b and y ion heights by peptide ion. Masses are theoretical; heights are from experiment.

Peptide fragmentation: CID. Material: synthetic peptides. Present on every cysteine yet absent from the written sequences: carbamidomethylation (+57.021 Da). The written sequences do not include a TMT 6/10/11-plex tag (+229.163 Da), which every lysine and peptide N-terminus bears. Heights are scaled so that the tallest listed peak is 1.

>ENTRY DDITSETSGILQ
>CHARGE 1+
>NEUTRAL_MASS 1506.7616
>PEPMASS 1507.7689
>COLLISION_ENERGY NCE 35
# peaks
460.224 | 0.08 <b2>
573.308 | 0.06 <b3>
674.356 | 0.09 <b4>
761.388 | 0.06 <b5>
890.430 | 0.24 <b6>
991.478 | 0.16 <b7>
1078.510 | 0.11 <b8>
1135.532 | 0.49 <b9>
1248.616 | 1.00 <b10>
1361.700 | 0.77 <b11>

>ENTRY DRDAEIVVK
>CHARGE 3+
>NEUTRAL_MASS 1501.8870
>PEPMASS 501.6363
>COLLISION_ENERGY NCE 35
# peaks
238.176 | 0.02 <y2++>
251.153 | 0.04 <b2++>
308.666 | 0.51 <b3++>
344.252 | 0.13 <y4++>
345.197 | 0.10 <b1>
376.276 | 0.70 <y1>
408.706 | 1.00 <b5++>
444.292 | 0.06 <y6++>
465.248 | 0.42 <b6++>
475.344 | 0.96 <y2>
514.782 | 0.52 <b7++>
564.317 | 0.22 <b8++>
574.413 | 0.59 <y3>
579.856 | 0.13 <y8++>
616.325 | 0.44 <b3>
687.497 | 0.37 <y4>
816.539 | 0.12 <y5>
887.576 | 0.14 <y6>
929.489 | 0.07 <b6>
1002.603 | 0.02 <y7>
1028.557 | 0.08 <b7>
1127.626 | 0.05 <b8>

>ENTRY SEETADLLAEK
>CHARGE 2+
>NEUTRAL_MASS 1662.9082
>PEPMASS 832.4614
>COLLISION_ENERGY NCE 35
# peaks
317.202 | 0.05 <b1>
376.276 | 0.29 <y1>
446.245 | 0.13 <b2>
505.318 | 0.24 <y2>
575.287 | 0.26 <b3>
576.355 | 0.42 <y3>
676.335 | 0.12 <b4>
689.440 | 0.22 <y4>
747.372 | 0.13 <b5>
802.524 | 0.87 <y5>
862.399 | 1.00 <b6>
917.551 | 0.15 <y6>
975.483 | 0.31 <b7>
988.588 | 0.14 <y7>
1088.567 | 0.33 <b8>
1089.635 | 0.34 <y8>
1159.604 | 0.21 <b9>
1218.678 | 0.14 <y9>
1288.647 | 0.22 <b10>
1347.720 | 0.06 <y10>

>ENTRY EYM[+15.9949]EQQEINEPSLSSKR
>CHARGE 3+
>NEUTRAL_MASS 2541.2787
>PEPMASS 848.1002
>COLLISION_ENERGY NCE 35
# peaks
359.213 | 0.11 <b1>
502.309 | 1.00 <y7++>
522.276 | 0.11 <b2>
566.830 | 0.03 <y8++>
623.851 | 0.14 <y9++>
669.312 | 0.05 <b3>
680.393 | 0.38 <y10++>
706.441 | 0.08 <y4>
744.915 | 0.05 <y11++>
798.354 | 0.24 <b4>
808.944 | 0.03 <y12++>
872.973 | 0.19 <y13++>
906.557 | 0.03 <y6>
926.413 | 0.11 <b5>
937.495 | 0.05 <y14++>
1003.610 | 0.43 <y7>
1011.012 | 0.03 <y15++>
1054.471 | 0.05 <b6>
1092.544 | 0.08 <y16++>
1132.652 | 0.05 <y8>
1183.514 | 0.16 <b7>
1184.591 | 0.14 <b16++>
1246.695 | 0.14 <y9>
1296.598 | 0.05 <b8>
1359.779 | 0.03 <y10>
1539.683 | 0.14 <b10>

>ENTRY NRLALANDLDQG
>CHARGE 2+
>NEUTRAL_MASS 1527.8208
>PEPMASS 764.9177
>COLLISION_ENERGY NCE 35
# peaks
434.782 | 0.01 <b6++>
491.803 | 0.02 <b7++>
500.314 | 0.03 <b2>
549.317 | 0.46 <b8++>
605.859 | 0.06 <b9++>
613.398 | 0.02 <b3>
661.279 | 0.01 <y6>
663.372 | 1.00 <b10++>
684.435 | 0.03 <b4>
727.402 | 0.13 <b11++>
732.316 | 0.03 <y7>
797.519 | 0.03 <b5>
868.557 | 0.03 <b6>
982.600 | 0.02 <b7>
1097.626 | 0.03 <b8>
1210.711 | 0.02 <b9>
1325.737 | 0.03 <b10>

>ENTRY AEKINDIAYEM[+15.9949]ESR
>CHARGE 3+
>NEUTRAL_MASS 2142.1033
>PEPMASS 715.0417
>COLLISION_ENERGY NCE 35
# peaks
262.151 | 0.15 <y2>
507.732 | 0.08 <y8++>
565.245 | 1.00 <y9++>
621.877 | 0.23 <b7++>
657.395 | 0.23 <b8++>
738.927 | 0.15 <b9++>
803.448 | 0.15 <b10++>
941.487 | 0.31 <b12++>
1014.456 | 0.23 <y8>

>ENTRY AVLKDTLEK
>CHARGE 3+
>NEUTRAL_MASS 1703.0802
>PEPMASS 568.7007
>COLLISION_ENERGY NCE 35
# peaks
301.207 | 0.08 <b1>
376.276 | 0.12 <y1>
400.276 | 0.09 <b2>
435.812 | 0.09 <b4++>
493.326 | 1.00 <b5++>
505.318 | 0.11 <y2>
513.360 | 0.04 <b3>
543.850 | 0.11 <b6++>
596.371 | 0.04 <y6++>
600.392 | 0.11 <b7++>
618.402 | 0.08 <y3>
652.913 | 0.18 <y7++>
664.913 | 0.14 <b8++>
702.447 | 0.16 <y8++>
719.450 | 0.48 <y4>
834.477 | 0.07 <y5>
985.645 | 0.02 <b5>